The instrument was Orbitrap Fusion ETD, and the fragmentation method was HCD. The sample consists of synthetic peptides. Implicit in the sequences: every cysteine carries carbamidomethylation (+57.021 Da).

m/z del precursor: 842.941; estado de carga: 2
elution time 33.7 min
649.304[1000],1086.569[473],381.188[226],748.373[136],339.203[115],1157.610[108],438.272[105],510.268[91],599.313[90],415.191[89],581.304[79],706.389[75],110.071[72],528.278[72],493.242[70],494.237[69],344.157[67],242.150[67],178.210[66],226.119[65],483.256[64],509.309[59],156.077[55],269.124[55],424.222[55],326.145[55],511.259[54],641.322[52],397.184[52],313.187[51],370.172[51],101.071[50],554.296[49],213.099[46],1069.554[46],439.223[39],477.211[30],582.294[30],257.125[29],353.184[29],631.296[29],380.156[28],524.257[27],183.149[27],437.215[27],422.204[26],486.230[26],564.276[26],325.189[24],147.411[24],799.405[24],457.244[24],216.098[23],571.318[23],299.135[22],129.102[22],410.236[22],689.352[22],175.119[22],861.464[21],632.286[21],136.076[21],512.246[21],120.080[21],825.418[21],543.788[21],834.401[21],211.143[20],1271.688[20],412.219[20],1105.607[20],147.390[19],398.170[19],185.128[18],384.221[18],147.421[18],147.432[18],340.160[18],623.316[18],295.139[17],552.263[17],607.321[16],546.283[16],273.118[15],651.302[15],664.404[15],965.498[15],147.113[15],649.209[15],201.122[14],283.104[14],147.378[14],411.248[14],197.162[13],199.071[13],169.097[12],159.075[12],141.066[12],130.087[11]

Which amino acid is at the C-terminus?
The residue is histidine (H).

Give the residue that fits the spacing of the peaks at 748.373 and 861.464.
Here the gap is 113.091, a match for leucine or isoleucine (L/I) with its residue mass of 113.084.

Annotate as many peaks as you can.
* 156.077 = y1 +H
* 213.099 = y2 +G
* 381.188 = y4 +PA
* 649.304 = y7 +PGN
* 748.373 = y8 +V
* 861.464 = y9 +L
* 1086.569 = y11 +PQ
* 543.788 = y11++
* 1157.610 = y12 +A
* 159.075 = b2 +AS
* 344.157 = b4 +QG
* 415.191 = b5 +A
* 528.278 = b6 +L
* 599.313 = b7 +A
* 632.286 = y7-NH3
* 1069.554 = y11-NH3
* 141.066 = b2-H2O
* 269.124 = b3-H2O
* 326.145 = b4-H2O
* 397.184 = b5-H2O
* 398.170 = b5-NH3
* 510.268 = b6-H2O
* 581.304 = b7-H2O
* 582.294 = b7-NH3
* 571.318 = a7
* 169.097 = internal AP
* 185.128 = internal AL
* 216.098 = internal SQ
* 226.119 = internal PQ
* 242.150 = internal QL
* 257.125 = internal QGA
* 273.118 = internal SQG
* 313.187 = internal GALA
* 339.203 = internal PQL
* 340.160 = internal GNPA
* 410.236 = internal LAPQ
* 437.215 = internal PGNPA
* 438.272 = internal PQLV
* 494.237 = internal PGNPAG
* 101.071 = immonium Q
* 110.071 = immonium H

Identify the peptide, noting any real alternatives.
  ASQGALAPQLVPGNPAGH, very high, 99%

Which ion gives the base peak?
m/z 649.304: y7, the last 7 residues (PGNPAGH), charge 1+.

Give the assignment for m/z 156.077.
mz=156.077; ion=y1; description=the last residue (H), charge 1+

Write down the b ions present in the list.
b2, b4, b5, b6 and b7.

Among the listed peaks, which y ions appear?
y1, y2, y4, y7, y8, y9, y11 and y12.